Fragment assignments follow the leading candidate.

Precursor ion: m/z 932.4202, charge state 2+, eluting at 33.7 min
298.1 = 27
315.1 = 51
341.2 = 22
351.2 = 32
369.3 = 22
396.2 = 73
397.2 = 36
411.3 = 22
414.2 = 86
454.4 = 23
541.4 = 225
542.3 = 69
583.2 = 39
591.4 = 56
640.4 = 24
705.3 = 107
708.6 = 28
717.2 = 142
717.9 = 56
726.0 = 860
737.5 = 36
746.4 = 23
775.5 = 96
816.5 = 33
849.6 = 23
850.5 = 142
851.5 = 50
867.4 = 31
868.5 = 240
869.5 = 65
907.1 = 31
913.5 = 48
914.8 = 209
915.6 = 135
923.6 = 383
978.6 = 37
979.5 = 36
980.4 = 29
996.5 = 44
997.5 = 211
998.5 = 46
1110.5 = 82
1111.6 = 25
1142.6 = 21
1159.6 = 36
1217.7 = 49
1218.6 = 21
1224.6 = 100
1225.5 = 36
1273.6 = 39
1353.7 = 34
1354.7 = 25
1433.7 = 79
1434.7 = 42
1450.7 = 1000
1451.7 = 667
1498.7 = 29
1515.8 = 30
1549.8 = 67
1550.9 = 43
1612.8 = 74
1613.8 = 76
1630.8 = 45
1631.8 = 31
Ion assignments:
| m/z | ion |
|---|---|
| 591.4 | y_6 |
| 705.3 | y_7 +N |
| 868.5 | y_8 +Y |
| 997.5 | y_9 +E |
| 1110.5 | y_10 +L |
| 1224.6 | y_11 +N |
| 1353.7 | y_12 +E |
| 1450.7 | y_13 +P |
| 726.0 | y_13^2 |
| 1549.8 | y_14 +V |
| 775.5 | y_14^2 |
| 315.1 | b_3 +QGE |
| 414.2 | b_4 +V |
| 640.4 | b_6 +PE |
| 867.4 | b_8 +NL |
| 996.5 | b_9 +E |
| 1159.6 | b_10 +Y |
| 1273.6 | b_11 +N |
| 1515.8 | b_14 +GNA |
| 1630.8 | b_15 +D |
| 1433.7 | y_13-17 |
| 298.1 | b_3-17 |
| 396.2 | b_4-18 |
| 737.5 | b_7-17 |
| 849.6 | b_8-18 |
| 850.5 | b_8-17 |
| 978.6 | b_9-18 |
| 1142.6 | b_10-17 |
| 1498.7 | b_14-17 |
| 1612.8 | b_15-18 |
| 923.6 | precursor-18^2 |
| 869.5 | y_8 M+1 |
| 998.5 | y_9 M+1 |
| 1111.6 | y_10 M+1 |
| 1225.5 | y_11 M+1 |
| 1354.7 | y_12 M+1 |
| 1434.7 | y_13-17 M+1 |
| 1451.7 | y_13 M+1 |
| 1550.9 | y_14 M+1 |
| 1631.8 | b_15 M+1 |
First choice: QGEVPENLEYNGNADSK (confidence 0.99)
Calculated mass: 1862.8282 Da | Matched intensity: 78% | Bond coverage: 11 of 16 | Measured neutral mass: 1862.826 Da | Order taken from the database: Q1-E3, G12-A14, S16-K17

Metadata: Sample details: run type: fraction series; organism: Methanosaeta and Candidatus Velamenicoccus archaeovorus (enrichment culture); material: cells; medium: methanogenic medium with limonene as carbon source; fraction: gel slice 10. Proteins were proteolysed with trypsin. Peptides were fragmented with CID and the spectra were recorded on LTQ Orbitrap Velos. The fragment scans are low resolution (about ±0.5 m/z).